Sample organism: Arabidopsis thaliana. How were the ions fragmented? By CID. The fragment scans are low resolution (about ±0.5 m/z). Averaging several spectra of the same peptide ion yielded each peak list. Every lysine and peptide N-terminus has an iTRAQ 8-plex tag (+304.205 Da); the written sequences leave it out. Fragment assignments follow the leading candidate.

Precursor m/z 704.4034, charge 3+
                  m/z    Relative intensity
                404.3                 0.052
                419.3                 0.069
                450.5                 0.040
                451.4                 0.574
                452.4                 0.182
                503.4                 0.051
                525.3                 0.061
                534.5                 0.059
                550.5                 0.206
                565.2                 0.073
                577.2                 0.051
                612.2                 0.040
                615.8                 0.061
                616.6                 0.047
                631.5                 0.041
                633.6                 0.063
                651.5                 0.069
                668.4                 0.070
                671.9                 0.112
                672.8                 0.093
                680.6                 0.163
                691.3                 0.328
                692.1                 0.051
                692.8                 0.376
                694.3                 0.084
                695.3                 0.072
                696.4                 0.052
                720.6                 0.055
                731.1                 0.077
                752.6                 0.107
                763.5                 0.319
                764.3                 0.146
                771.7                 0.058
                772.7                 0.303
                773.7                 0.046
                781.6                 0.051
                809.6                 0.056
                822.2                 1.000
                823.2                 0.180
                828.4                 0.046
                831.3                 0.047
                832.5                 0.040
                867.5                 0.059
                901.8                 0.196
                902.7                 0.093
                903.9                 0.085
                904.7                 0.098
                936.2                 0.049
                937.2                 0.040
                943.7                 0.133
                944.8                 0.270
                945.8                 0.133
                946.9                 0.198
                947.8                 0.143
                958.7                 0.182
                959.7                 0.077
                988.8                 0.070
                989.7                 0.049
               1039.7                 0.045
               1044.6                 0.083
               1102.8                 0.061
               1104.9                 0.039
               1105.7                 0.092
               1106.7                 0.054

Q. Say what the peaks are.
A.
451.4	y1 +K
550.5	y2 +V
651.5	y3 +T
752.6	y4 +T
534.5	y6^2+ +WE
720.6	b4
1044.6	b7 +PVQ
680.6	b9^2+ +WE
772.7	b11-H2O^2+
822.2	b12-H2O^2+
452.4	y1 isotope

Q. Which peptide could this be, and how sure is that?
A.
- QVTSPVQWETTVK (prob. 0.99)

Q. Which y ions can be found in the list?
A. y1, y2, y3, y4 and y6.

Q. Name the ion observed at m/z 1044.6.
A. The annotation at m/z 1044.6 is b7, which stands for the first 7 residues (QVTSPVQ), charge 1+.

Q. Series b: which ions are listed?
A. b4, b7 and b9.